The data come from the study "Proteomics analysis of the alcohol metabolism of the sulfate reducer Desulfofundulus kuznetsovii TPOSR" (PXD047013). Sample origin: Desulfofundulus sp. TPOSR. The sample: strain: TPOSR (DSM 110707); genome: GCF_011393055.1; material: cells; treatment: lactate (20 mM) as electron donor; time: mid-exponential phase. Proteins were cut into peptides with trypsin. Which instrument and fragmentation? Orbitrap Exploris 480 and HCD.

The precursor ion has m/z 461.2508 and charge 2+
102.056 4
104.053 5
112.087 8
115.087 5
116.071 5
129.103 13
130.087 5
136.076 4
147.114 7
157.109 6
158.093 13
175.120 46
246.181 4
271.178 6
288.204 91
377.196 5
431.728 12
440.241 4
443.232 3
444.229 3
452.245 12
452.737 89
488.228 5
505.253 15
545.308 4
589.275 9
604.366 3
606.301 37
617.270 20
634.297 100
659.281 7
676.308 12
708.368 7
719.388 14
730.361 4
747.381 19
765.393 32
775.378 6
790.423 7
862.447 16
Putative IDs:
  RGYQEIR, 0.99
Mods: none
Formula: C39H64N14O12
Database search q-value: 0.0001
Precursor neutral mass: 920.487 Da
Peak assignments:
- 102.056: Imm-E
- 112.087: Imm-R-NH3
- 136.076: Imm-Y
- 157.109: y1-H2O
- 158.093: y1-NH3
- 175.120: y1
- 271.178: y2-NH3
- 288.204: y2
- 377.196: b3
- 452.245: p-H2O++
- 452.737: p-NH3++
- 488.228: b4-NH3
- 505.253: b4
- 545.308: y4
- 606.301: a5
- 617.270: b5-NH3
- 634.297: b5
- 708.368: y5
- 719.388: a6
- 730.361: b6-NH3
- 747.381: b6
- 765.393: y6